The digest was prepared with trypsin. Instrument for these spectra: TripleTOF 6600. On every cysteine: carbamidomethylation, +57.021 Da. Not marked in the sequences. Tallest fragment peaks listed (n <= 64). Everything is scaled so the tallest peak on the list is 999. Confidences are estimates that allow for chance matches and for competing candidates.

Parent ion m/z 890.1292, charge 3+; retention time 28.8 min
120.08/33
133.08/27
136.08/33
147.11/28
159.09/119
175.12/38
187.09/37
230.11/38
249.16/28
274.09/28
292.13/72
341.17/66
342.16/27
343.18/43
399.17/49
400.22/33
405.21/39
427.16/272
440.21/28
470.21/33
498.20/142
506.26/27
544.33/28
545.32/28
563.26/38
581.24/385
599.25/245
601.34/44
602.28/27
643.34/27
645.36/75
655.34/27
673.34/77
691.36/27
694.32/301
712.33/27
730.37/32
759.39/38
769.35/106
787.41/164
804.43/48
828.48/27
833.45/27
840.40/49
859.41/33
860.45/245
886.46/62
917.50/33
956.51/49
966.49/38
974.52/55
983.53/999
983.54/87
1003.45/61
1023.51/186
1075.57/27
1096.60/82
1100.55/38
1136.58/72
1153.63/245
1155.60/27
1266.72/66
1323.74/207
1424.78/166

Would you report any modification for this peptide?
Yes, the peptide has cyclisation to pyroglutamate on the N-terminus.

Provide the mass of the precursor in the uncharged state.
Result 2667.366 Da; calc: (m/z − 1.00728) × 3.

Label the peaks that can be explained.
y1 +R: 175.12
y4 +QQL: 544.33
y6 +NE: 787.41
y7 +V: 886.46
y8 +P: 983.53
y9 +L: 1096.60
y10 +G: 1153.63
y11 +L: 1266.72
y12 +G: 1323.74
y13 +T: 1424.78
y15++ +IQ: 833.45
b3 +(-17.03)-QEW: 427.16
b4 +A: 498.20
b5 +T: 599.25
b6 +I: 712.33
b7 +G: 769.35
b8 +A: 840.40
b9 +Y: 1003.45
y5-H2O: 655.34
y8-NH3: 966.49
b5-H2O: 581.24
b6-H2O: 694.32
a3: 399.17
int QT: 230.11
int IQTG: 400.22
int YIQ: 405.21
int PVNE: 440.21
int YIQT: 506.26
immonium W: 159.09

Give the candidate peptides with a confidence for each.
  (-17.03)-QEWATIGAYIQTGLGLPVNEQQLR (99%)

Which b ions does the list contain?
b3, b4, b5, b6, b7, b8 and b9.

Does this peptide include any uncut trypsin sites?
It has none.

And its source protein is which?
Pesticidal crystal protein Cry6Aa (cry6Aa, Q45757), residues 42 to 65; it is shared, with other genes numbering 1.

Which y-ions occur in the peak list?
y1, y4, y6, y7, y8, y9, y10, y11, y12, y13 and y15.